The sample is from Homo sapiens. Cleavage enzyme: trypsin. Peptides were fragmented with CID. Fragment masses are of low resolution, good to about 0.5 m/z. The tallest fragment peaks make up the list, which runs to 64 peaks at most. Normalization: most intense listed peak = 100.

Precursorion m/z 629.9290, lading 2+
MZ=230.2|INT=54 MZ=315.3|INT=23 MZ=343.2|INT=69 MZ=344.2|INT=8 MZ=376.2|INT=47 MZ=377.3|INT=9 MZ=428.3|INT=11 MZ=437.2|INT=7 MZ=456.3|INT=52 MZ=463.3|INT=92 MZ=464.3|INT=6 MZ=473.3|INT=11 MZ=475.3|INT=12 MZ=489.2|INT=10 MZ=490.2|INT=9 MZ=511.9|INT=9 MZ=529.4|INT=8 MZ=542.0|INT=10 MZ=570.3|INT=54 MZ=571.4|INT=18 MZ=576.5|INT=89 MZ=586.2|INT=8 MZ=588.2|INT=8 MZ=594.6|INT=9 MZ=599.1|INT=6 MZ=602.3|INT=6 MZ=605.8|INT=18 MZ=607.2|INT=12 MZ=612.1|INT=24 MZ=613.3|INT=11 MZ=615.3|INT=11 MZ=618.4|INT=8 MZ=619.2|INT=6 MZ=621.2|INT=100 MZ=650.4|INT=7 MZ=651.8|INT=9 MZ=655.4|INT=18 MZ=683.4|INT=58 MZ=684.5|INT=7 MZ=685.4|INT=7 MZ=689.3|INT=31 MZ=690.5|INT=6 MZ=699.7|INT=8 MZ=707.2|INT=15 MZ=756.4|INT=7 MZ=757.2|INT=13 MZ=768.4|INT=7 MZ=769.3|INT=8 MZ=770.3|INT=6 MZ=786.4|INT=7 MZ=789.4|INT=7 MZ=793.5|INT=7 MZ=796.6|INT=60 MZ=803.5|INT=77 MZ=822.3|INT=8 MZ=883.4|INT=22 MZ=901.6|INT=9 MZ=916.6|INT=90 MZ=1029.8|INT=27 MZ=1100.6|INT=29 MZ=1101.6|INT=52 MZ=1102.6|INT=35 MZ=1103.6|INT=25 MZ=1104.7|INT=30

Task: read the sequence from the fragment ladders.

With m/z 629.9290 and charge 2+, the precursor has a neutral mass of 1257.843 Da.

From the C-terminus, the y series, with water plus one proton (19.018) as its origin:
y1 376.2: +357.2 = K(+229.16)
y2 463.3: +87.1 = S
y3 576.5: +113.2 = L/I
y4 689.3: +112.8 = L/I
y5 803.5: +114.2 = N
y6 916.6: +113.1 = L/I
The last y ion falls 342.3 short of MH+, which corresponds to L/I with the terminal +229.16

From a start of one proton (1.007), the b ions read from the N-terminal end:
b1 343.2: +342.2 = L/I with the terminal +229.16
b2 456.3: +113.1 = L/I
b3 570.3: +114.0 = N
b4 683.4: +113.1 = L/I
b5 796.6: +113.2 = L/I
b6 883.4: +86.8 = S
From: last b ion; to: whole peptide (MH+ - H2O); difference: 357.4 = K(+229.16)

The spectrum matches (tmt)-LLNLISK(tmt), whose calculated mass is 1257.843 Da. The masses do not tell L from I, so that choice is not read from the ladders.

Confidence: high, 99%
Fragment ions:
  376.2 y1
  463.3 y2
  576.5 y3
  689.3 y4
  803.5 y5
  916.6 y6
  343.2 b1
  456.3 b2
  570.3 b3
  683.4 b4
  796.6 b5
  883.4 b6
  786.4 y5-NH3
  315.3 a1
  428.3 a2
  621.2 precursor-H2O++
  377.3 y1 iso1
  464.3 y2 iso1
  571.4 b3 iso1
  684.5 b4 iso1
  690.5 y4 iso1